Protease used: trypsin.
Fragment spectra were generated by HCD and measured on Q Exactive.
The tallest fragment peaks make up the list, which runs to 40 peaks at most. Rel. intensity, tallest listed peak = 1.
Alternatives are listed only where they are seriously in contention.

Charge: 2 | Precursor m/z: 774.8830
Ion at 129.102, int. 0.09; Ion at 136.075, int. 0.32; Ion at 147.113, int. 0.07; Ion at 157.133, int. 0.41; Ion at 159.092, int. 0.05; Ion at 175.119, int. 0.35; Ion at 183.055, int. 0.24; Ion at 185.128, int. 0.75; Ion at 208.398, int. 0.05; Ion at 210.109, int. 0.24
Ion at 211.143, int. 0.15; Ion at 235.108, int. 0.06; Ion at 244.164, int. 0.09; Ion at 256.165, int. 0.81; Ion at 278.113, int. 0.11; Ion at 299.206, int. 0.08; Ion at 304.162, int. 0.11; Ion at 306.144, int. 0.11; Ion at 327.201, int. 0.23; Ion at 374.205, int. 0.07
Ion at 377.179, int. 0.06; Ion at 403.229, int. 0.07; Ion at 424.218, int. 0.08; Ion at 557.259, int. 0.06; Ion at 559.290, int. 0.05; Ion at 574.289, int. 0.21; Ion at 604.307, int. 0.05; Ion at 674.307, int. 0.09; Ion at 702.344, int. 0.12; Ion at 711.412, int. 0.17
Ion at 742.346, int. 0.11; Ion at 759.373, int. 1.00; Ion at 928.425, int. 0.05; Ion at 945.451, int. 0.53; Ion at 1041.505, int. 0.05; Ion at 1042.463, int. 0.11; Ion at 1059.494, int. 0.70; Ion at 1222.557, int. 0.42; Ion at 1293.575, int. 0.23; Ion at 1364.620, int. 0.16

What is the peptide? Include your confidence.
ALAAYNWGQGNVER, near certain, 99%

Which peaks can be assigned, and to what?
mz,ion
136.075,imm. Y
157.133,a2
159.092,imm. W
175.119,y1
185.128,b2
235.108,int AY
256.165,b3
278.113,int YN
299.206,a4
304.162,y2
306.144,int AAY
327.201,b4
403.229,y3
574.289,y5
604.307,b6
674.307,y12-NH3²⁺
702.344,y6
742.346,y7-NH3
759.373,y7
928.425,y8-NH3
945.451,y8
1042.463,y9-NH3
1059.494,y9
1222.557,y10
1364.620,y12

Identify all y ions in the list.
y1, y2, y3, y5, y6, y7, y8, y9, y10 and y12.

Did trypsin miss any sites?
Missed cleavages: none.

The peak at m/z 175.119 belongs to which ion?
The annotation at m/z 175.119 is y1, which stands for the last residue (R), charge 1+.

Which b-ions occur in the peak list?
b2, b3, b4 and b6.